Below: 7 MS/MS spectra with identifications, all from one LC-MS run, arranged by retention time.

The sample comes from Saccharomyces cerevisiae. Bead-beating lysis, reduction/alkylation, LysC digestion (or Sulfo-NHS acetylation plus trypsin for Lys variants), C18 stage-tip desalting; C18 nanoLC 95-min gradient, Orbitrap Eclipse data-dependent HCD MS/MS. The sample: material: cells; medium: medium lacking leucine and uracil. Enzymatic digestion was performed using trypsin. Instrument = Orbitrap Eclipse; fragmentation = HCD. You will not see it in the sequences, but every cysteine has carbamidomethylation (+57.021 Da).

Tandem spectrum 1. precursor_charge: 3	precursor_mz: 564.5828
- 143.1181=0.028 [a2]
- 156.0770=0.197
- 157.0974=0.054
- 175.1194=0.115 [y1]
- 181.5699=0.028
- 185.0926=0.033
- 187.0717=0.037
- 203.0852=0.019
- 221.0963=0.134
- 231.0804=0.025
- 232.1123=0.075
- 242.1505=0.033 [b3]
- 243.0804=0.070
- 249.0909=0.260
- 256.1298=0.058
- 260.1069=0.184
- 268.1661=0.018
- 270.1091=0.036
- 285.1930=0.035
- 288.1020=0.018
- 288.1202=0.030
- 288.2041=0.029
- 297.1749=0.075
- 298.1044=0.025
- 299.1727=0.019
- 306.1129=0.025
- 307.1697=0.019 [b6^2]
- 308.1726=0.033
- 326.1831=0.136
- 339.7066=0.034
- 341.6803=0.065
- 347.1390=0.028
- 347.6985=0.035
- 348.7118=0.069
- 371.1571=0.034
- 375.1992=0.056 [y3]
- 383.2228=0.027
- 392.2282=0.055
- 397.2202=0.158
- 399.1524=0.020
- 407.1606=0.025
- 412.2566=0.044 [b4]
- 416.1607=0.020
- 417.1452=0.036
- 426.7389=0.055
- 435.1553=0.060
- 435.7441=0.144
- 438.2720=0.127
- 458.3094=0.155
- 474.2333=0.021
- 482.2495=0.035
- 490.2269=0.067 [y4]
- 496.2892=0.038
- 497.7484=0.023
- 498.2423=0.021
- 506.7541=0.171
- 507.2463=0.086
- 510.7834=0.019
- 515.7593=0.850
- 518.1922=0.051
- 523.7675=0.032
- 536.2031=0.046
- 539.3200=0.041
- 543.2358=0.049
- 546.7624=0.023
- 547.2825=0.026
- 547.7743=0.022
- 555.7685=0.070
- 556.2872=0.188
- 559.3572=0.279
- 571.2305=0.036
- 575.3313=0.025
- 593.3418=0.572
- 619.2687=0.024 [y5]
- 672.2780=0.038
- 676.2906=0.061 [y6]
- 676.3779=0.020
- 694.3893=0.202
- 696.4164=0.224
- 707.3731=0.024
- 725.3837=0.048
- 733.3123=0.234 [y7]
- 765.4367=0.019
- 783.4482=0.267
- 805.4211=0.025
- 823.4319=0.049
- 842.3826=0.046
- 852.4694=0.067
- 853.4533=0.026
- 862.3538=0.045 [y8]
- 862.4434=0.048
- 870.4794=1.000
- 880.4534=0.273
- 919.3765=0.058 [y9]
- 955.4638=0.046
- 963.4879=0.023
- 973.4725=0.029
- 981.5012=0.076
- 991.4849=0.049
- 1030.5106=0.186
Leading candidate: LGAK[Acetyl]SNCGEGGEDAER
Assignment confidence: probable

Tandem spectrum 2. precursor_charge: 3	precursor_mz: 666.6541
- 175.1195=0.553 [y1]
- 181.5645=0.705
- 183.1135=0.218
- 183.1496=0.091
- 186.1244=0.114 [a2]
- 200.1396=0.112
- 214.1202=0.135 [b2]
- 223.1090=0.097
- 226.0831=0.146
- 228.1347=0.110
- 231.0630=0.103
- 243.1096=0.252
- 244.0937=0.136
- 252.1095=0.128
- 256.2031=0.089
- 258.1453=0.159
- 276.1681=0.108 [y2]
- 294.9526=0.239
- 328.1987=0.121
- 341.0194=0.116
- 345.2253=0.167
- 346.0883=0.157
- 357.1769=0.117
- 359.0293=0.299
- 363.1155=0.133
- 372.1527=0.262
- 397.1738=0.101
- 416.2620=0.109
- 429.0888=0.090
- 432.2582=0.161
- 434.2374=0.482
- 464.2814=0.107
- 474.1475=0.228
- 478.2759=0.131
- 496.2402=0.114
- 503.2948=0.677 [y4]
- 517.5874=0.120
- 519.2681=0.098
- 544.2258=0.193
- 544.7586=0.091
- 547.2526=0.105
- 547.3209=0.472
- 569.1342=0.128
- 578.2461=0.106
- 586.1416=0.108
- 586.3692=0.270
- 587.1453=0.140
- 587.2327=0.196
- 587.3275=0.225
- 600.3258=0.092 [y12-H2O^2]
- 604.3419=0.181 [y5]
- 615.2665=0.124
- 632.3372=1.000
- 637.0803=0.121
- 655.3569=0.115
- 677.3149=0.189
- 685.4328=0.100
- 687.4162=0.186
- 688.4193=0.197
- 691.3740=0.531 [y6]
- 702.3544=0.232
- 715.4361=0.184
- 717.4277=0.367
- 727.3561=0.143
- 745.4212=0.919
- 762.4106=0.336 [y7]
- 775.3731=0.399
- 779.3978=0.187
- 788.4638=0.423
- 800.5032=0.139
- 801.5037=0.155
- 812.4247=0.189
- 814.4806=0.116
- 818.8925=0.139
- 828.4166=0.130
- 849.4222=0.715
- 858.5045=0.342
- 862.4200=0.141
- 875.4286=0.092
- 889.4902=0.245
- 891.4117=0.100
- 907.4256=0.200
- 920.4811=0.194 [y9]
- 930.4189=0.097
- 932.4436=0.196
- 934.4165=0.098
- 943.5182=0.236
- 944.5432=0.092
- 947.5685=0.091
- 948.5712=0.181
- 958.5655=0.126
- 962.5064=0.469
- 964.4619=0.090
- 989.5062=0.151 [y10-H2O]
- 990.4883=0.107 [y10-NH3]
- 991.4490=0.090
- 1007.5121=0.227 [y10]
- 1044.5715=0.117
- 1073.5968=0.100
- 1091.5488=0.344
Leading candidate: VNDSYDSPLSGTASTGK[Acetyl]TR
Assignment confidence: confident

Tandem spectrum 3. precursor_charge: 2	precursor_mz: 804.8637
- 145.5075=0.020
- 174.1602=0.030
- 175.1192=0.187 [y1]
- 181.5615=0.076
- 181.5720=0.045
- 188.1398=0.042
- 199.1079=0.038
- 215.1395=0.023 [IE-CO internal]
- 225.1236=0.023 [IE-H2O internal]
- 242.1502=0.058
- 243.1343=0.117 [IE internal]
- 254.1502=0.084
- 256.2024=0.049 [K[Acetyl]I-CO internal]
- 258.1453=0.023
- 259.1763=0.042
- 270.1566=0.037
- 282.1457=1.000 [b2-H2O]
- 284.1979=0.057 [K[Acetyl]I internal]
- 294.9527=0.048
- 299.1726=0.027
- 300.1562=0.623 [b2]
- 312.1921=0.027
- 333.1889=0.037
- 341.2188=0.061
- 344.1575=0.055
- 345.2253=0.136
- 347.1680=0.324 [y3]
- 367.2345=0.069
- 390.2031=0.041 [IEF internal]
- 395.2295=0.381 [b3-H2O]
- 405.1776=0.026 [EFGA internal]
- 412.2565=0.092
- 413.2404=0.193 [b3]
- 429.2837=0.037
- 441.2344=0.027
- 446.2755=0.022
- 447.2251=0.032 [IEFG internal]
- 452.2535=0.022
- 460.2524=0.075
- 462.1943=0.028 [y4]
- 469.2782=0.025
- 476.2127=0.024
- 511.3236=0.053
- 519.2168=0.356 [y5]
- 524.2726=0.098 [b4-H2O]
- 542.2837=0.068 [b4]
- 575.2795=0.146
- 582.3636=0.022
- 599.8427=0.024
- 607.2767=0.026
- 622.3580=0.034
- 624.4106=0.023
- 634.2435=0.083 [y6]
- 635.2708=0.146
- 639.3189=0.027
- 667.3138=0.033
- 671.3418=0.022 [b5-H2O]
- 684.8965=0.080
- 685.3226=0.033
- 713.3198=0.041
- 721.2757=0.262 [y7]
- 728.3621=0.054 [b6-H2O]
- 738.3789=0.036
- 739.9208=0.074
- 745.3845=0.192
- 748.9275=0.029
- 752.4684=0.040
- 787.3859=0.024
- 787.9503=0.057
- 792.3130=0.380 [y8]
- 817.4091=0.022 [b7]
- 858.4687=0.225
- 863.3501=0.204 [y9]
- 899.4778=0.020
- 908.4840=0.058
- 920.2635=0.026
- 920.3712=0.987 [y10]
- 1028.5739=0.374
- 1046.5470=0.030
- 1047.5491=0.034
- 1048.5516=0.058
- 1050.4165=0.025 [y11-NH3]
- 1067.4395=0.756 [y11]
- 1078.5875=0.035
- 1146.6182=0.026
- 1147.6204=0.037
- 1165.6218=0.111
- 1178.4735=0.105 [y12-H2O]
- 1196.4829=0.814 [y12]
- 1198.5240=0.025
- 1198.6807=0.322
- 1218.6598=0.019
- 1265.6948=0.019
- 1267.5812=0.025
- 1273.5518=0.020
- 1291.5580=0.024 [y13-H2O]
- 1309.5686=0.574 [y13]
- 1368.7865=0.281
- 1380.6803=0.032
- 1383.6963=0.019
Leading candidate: EK[Acetyl]IEFGAASDGDGDR
Assignment confidence: confident

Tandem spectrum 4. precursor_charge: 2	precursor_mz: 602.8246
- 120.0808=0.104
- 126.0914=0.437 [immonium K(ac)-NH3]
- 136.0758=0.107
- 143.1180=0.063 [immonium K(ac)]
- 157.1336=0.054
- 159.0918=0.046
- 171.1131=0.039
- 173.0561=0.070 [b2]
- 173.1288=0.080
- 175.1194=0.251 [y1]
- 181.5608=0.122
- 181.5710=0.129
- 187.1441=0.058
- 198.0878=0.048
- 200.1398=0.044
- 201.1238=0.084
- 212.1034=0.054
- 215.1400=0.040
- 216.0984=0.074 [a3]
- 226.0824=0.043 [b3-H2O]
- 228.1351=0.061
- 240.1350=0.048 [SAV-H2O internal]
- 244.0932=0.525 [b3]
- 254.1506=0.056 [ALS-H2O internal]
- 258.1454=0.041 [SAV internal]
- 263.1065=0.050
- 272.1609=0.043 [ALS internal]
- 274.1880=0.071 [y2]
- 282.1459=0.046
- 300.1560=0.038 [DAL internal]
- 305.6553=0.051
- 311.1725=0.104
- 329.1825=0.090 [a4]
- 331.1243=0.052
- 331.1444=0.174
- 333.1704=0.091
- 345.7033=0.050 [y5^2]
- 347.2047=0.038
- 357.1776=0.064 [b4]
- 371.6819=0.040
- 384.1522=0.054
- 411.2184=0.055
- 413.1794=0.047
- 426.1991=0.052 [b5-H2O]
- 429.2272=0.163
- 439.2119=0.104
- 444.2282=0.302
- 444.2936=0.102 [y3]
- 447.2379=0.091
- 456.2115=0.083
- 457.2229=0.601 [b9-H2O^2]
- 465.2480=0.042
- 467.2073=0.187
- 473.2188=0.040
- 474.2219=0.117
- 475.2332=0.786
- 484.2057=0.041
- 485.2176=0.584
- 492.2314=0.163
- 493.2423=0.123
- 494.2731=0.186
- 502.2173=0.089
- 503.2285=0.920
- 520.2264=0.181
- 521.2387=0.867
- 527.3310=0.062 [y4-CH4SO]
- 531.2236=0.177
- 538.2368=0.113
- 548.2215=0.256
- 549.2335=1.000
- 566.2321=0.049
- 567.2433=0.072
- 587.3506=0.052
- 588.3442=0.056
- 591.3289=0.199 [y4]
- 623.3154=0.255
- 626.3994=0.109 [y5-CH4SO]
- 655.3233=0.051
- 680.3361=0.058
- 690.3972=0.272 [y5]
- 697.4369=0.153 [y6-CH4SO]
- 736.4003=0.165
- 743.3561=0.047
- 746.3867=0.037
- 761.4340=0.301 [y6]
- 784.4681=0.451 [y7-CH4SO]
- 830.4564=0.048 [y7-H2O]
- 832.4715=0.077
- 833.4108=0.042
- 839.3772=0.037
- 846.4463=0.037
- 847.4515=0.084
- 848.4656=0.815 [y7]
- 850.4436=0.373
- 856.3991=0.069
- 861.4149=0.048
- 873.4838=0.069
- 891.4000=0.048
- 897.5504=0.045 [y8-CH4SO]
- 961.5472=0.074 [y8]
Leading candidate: GDALSAVM[Oxidation]K[Acetyl]VR
Assignment confidence: confident

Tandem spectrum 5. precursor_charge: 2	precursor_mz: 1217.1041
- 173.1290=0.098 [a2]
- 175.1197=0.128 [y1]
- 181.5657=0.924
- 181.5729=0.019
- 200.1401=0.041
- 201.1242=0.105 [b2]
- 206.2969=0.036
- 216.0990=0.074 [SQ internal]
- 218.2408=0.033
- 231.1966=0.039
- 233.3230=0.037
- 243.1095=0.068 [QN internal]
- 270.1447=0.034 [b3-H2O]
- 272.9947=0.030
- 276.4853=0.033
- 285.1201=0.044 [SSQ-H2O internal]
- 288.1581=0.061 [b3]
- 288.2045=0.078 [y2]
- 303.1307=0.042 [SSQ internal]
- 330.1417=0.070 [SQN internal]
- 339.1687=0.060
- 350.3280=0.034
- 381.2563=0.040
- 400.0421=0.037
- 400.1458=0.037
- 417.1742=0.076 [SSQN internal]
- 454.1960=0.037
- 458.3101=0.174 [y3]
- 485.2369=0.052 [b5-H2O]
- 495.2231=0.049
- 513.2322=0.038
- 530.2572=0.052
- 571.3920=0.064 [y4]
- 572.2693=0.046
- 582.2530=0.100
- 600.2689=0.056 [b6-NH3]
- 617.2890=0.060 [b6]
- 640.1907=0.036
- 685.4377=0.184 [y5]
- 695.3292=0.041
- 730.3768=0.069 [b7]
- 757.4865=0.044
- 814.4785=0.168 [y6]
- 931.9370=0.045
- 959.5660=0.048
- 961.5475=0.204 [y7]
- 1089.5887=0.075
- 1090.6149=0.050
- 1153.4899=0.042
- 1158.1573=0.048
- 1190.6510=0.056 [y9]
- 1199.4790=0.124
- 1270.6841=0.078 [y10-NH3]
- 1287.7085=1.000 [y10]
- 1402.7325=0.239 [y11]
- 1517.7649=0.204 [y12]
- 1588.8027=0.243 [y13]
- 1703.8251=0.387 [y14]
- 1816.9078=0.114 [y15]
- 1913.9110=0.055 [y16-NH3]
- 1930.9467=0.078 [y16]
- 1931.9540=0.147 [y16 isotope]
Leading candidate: SLSSQNIDADDPTQFENLK[Acetyl]LR
Assignment confidence: confident

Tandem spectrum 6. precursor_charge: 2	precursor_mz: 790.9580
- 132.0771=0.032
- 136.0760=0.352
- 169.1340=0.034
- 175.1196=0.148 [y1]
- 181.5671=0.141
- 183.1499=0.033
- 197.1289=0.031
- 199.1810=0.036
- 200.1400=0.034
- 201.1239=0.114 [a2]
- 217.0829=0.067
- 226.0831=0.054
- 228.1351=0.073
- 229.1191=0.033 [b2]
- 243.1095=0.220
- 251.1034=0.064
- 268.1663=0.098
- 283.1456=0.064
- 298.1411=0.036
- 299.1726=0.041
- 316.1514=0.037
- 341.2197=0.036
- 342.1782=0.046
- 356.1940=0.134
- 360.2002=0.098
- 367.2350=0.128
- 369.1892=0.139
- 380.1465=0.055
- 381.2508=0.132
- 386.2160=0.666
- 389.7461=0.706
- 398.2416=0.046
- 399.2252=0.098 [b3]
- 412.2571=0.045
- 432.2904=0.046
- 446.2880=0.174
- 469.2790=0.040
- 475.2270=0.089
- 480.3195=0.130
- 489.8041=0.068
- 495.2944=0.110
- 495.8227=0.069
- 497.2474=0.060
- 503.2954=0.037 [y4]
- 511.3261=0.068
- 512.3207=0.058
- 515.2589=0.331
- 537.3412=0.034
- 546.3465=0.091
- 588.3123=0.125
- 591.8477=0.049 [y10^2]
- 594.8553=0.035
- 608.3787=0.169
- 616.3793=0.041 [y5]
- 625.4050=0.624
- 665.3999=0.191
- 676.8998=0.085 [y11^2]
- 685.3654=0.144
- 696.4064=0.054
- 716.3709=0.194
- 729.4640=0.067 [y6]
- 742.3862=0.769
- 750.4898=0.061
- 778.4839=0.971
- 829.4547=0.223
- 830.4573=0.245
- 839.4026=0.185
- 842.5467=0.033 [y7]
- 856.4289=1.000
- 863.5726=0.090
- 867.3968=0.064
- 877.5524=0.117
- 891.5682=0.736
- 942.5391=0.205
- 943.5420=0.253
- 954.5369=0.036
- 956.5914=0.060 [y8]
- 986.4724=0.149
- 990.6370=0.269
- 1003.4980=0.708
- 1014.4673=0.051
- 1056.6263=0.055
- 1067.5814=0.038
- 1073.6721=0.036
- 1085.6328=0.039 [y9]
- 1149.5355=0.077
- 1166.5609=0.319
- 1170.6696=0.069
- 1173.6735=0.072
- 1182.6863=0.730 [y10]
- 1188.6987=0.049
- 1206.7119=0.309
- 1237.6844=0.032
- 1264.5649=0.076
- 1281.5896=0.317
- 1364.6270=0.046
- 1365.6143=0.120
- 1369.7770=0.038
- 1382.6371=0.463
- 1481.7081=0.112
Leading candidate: DIK[Acetyl]PENILLNITR
Assignment confidence: probable

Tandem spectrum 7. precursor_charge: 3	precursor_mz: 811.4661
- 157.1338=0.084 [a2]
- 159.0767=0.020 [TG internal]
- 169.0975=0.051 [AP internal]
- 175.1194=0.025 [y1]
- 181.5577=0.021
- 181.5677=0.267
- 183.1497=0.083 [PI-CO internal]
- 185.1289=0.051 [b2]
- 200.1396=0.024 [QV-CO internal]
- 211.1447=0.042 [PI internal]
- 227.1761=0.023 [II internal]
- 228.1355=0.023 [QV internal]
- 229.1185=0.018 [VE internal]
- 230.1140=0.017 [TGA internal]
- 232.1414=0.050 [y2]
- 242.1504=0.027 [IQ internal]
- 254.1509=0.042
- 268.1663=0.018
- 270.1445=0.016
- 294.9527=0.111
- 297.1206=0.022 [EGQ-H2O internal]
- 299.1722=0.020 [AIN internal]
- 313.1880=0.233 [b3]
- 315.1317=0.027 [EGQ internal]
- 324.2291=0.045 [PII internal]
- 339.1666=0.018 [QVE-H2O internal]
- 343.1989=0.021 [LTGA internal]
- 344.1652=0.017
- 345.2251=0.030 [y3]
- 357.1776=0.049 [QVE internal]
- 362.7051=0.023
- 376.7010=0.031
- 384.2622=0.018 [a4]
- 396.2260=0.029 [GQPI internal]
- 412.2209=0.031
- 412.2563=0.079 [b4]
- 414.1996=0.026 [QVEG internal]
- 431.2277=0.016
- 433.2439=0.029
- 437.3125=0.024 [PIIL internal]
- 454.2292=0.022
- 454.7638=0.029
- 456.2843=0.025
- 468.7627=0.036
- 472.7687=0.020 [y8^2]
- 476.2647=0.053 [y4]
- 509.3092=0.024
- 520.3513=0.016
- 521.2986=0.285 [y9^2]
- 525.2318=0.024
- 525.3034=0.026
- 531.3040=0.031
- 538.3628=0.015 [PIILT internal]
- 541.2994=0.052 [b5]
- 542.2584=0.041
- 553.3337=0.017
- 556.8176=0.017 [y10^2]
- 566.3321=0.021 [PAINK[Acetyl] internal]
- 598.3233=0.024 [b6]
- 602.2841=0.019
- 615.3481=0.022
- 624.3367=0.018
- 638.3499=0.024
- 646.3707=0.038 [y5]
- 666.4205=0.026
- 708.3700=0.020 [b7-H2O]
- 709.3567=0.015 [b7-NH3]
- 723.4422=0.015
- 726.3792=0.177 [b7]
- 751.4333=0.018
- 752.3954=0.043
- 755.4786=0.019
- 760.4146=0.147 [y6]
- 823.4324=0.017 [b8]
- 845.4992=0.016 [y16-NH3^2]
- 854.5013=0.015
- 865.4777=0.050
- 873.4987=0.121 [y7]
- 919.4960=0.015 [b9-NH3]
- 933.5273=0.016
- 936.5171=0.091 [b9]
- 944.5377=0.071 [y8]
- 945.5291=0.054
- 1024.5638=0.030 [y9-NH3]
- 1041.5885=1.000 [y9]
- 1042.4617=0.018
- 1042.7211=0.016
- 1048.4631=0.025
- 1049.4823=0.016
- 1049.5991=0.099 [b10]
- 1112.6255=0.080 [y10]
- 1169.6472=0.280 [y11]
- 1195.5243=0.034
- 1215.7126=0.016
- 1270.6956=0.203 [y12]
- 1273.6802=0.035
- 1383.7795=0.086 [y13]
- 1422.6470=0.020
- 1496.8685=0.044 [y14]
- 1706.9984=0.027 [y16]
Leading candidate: AIQVEGQPIILTGAPAINK[Acetyl]MLGR
Assignment confidence: confident